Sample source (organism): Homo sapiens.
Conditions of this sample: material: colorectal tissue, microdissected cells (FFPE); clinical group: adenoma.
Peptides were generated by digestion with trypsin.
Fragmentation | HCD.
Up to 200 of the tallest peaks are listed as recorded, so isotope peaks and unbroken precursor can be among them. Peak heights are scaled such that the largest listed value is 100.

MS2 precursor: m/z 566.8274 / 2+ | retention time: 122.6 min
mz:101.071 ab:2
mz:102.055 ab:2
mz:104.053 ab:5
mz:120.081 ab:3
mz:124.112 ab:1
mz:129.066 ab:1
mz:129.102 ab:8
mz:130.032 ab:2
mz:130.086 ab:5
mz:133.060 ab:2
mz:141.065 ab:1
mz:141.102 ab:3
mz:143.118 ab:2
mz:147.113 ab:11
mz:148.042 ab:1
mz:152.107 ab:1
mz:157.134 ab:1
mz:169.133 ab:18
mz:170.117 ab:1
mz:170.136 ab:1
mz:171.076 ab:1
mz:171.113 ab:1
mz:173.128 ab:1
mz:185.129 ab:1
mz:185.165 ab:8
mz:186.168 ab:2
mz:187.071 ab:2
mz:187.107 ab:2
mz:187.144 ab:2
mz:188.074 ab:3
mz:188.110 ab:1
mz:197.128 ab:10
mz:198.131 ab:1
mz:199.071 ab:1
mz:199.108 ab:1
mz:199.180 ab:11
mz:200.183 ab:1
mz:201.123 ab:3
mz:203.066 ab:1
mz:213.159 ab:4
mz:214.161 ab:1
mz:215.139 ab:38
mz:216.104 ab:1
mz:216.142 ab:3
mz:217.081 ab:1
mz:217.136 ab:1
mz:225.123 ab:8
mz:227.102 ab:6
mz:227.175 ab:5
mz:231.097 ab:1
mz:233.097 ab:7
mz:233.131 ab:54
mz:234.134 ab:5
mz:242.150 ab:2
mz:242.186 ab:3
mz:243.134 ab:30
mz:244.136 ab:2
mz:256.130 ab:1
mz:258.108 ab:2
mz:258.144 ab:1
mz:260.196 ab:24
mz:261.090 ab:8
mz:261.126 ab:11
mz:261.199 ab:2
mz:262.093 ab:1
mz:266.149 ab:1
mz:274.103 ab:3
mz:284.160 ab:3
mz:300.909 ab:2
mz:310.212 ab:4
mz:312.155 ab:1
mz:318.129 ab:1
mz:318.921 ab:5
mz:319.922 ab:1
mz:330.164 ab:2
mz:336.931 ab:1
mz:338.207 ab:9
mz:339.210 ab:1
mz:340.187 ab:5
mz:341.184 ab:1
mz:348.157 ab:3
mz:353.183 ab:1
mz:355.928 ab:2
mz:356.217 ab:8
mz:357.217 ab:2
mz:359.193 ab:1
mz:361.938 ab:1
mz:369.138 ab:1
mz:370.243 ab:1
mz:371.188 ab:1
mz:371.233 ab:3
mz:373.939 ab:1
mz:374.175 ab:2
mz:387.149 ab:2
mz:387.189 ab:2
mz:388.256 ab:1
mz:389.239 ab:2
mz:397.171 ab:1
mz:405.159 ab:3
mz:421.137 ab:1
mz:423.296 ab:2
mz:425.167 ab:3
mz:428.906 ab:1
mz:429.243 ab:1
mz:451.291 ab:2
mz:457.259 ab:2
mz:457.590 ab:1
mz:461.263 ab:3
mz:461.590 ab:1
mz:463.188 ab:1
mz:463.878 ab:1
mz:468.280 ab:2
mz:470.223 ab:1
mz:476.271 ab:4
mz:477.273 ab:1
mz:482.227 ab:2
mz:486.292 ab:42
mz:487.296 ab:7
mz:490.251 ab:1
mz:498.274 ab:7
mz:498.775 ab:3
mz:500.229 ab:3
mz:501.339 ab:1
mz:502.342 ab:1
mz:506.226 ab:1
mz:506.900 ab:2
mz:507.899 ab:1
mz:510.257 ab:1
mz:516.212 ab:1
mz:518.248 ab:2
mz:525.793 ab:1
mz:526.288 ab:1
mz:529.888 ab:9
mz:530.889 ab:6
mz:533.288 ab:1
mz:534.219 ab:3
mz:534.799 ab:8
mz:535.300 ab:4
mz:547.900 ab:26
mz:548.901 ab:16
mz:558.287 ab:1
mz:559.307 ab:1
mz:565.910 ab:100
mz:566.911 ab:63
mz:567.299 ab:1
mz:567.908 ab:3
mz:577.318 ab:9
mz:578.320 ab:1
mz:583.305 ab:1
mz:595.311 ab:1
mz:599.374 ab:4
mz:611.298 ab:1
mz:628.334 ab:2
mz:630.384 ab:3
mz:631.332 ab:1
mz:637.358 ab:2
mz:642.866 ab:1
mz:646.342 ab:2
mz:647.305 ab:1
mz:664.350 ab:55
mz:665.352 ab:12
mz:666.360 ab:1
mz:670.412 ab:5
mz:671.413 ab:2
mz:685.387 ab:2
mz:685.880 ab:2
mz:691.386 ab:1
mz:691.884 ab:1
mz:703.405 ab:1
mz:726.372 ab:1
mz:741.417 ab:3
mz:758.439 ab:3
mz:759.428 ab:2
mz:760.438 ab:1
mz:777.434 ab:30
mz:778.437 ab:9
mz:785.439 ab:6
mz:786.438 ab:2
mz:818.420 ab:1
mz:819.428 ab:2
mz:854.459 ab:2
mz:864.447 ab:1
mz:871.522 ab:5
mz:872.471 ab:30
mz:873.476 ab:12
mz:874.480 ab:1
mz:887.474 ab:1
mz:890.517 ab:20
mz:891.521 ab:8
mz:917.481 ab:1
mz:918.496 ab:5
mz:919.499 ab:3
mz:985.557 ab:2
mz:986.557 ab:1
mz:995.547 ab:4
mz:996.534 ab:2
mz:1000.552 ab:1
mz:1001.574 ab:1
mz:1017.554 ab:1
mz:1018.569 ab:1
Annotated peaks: 147.113 (y1), 260.196 (y2), 389.239 (y3), 476.271 (y4), 577.318 (y5), 664.350 (y6), 777.434 (y7), 890.517 (y8), 243.134 (b2), 356.217 (b3), 129.102 (y1-18), 130.086 (y1-17), 242.186 (y2-18), 559.307 (y5-18), 646.342 (y6-18), 759.428 (y7-18), 225.123 (b2-18), 338.207 (b3-18), 451.291 (b4-18), 102.055 (a1), 215.139 (a2), 312.155 (SEL-18 internal), 318.129 (TSE internal), 330.164 (SEL internal), 405.159 (STSE internal), 216.142 (a2+i), 244.136 (b2+i), 261.199 (y2+i), 339.210 (b3-18+i), 357.217 (b3+i), 477.273 (y4+i), 578.320 (y5+i), 665.352 (y6+i), 666.360 (y6+2i), 760.438 (y7-18+i), 778.437 (y7+i), 891.521 (y8+i)
Candidate sequences:
1. ELLISTSELK	0.99
Mods: none
Chemical formula: C50H89N11O18
Monoisotopic mass: 1131.6387 Da
Explained intensity: 31%
Backbone bonds with an ion: 8 of 9
Taxon: Homo sapiens
Precursor neutral mass: 1131.640 Da